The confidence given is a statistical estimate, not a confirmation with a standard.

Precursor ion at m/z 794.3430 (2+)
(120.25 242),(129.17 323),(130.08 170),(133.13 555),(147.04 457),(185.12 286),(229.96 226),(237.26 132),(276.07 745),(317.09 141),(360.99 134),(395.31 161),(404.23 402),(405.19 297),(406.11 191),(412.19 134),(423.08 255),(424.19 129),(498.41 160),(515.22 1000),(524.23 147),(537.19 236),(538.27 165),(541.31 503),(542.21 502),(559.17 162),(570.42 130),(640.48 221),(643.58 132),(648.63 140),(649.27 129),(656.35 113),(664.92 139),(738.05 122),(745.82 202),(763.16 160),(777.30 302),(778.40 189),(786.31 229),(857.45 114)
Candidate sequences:
1) C[Carbamidomethyl]DFNC[Carbamidomethyl]NHVHSGLK (confidence 0.99)
Formula: C65H98N22O21S2
Mass error: -0.2 ppm
Intensity explained: 45%
Bonds covered: 10 of 12
Precursor neutral mass: 1586.671 Da
Order not fixed by the main ion series: C1-D2, C5-N6
Peaks accounted for:
(120.25 242) <n/a>,(129.17 323) <y_1-H2O>,(130.08 170) <n/a>,(133.13 555) <a_1>,(147.04 457) <y_1>,(185.12 286) <n/a>,(229.96 226) <n/a>,(237.26 132) <n/a>,(276.07 745) <b_2>,(317.09 141) <y_3>,(360.99 134) <n/a>,(395.31 161) <n/a>,(404.23 402) <y_4>,(405.19 297) <n/a>,(406.11 191) <n/a>,(412.19 134) <n/a>,(423.08 255) <b_3>,(424.19 129) <n/a>,(498.41 160) <n/a>,(515.22 1000) <n/a>,(524.23 147) <y_5-NH3 or b_8++>,(537.19 236) <b_4>,(538.27 165) <n/a>,(541.31 503) <y_5>,(542.21 502) <n/a>,(559.17 162) <n/a>,(570.42 130) <n/a>,(640.48 221) <y_6>,(643.58 132) <n/a>,(648.63 140) <n/a>,(649.27 129) <n/a>,(656.35 113) <n/a>,(664.92 139) <b_11++>,(738.05 122) <n/a>,(745.82 202) <n/a>,(763.16 160) <n/a>,(777.30 302) <y_7>,(778.40 189) <y_7 13C>,(786.31 229) <n/a>,(857.45 114) <n/a>

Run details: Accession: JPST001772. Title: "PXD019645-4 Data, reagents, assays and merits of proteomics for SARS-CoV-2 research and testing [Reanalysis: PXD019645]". For digestion, trypsin was used. These spectra were measured on Orbitrap Fusion Lumos. MS2 resolution: low (0.5 m/z tolerance).